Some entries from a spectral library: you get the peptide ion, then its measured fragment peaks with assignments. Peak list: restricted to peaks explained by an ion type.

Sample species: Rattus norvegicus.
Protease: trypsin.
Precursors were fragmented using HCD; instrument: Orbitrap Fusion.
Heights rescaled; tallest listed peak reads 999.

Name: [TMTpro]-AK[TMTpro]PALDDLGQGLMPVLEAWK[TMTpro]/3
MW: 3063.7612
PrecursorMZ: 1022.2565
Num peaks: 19
305.215 446 intact tag
310.212 177 internal-PVL
348.256 412 a1
376.252 175 b1
404.780 236 b2++
451.320 999 y1
602.882 222 b6++
637.399 463 y2
660.394 537 b7++
708.436 220 y3
745.447 298 b9++
808.553 248 b2
809.476 166 b10++
837.478 299 y4
837.986 435 b11++
894.529 262 b12++
895.030 332 b12++ isotope
950.563 116 y5
1146.685 230 y7
Certainty: secure, 99%

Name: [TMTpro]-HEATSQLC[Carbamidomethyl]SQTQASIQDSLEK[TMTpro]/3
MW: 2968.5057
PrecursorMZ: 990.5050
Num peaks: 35
216.098 140 internal-SQ
244.093 92 internal-QD
305.214 284 intact tag
406.715 82 b5-H2O++
442.274 135 b1
451.320 999 y1
470.744 340 b6-H2O++
479.749 335 b6++
536.291 401 b7++
562.351 83 y2-H2O
571.316 170 b2
580.363 387 y2
616.307 157 b8++
642.353 275 b3
651.316 78 b9-NH3++
723.852 75 b10++
725.390 115 b4-H2O
743.400 176 b4
765.369 190 b11-H2O++
774.377 119 b11++
780.478 281 y4
812.422 109 b5-H2O
829.397 72 b12-H2O++
830.434 111 b5
873.926 110 b13++
895.506 218 y5
908.434 105 b14-H2O++
940.480 100 b6-H2O
958.494 281 b6
1023.563 258 y6
1071.574 293 b7
1136.649 91 y7
1223.680 123 y8
1231.605 131 b8
1294.718 74 y9
Certainty: secure, 99%

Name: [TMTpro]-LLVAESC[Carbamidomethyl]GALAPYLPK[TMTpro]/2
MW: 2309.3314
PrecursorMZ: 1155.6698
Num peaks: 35
136.076 12 imm(Y)
233.128 53 internal-PY-CO
261.123 60 internal-PY
289.096 15 internal-C[Carbamidomethyl]GA
305.091 12 internal-SC[Carbamidomethyl]G
305.214 150 intact tag
332.160 12 internal-APY
374.207 23 internal-PYL
390.303 90 a1
418.298 336 b1
451.320 166 y1
503.387 29 a2
531.382 314 b2
548.372 999 y2
602.456 36 a3
630.451 296 b3
661.456 134 y3
673.493 12 a4
701.488 171 b4
802.537 18 a5
824.520 27 y4
830.530 166 b5
889.568 13 a6
917.562 63 b6
921.572 236 y5
992.610 49 y6
1049.597 14 a7
1059.582 23 b7-H2O
1077.593 31 b7
1134.614 62 b8
1177.657 29 a9
1205.651 189 b9
1290.740 15 a10
1318.735 134 b10
1389.773 101 b11
Certainty: secure, 99%

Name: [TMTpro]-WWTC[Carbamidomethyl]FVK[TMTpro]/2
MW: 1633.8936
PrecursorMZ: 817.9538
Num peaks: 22
120.081 212 imm(F)
159.092 125 imm(W)
305.215 639 intact tag
409.154 43 internal-TC[Carbamidomethyl]F
451.320 999 y1
463.299 636 a1
491.294 919 b1
508.222 39 internal-TC[Carbamidomethyl]FV
550.388 353 y2
649.378 186 a2
677.373 293 b2
697.458 186 y3
778.421 179 b3
857.487 251 y4
910.459 66 a4
938.452 234 b4
958.535 203 y5
1057.524 147 a5
1085.520 194 b5
1144.615 196 y6
1156.593 38 a6
1184.588 158 b6
Certainty: secure, 99%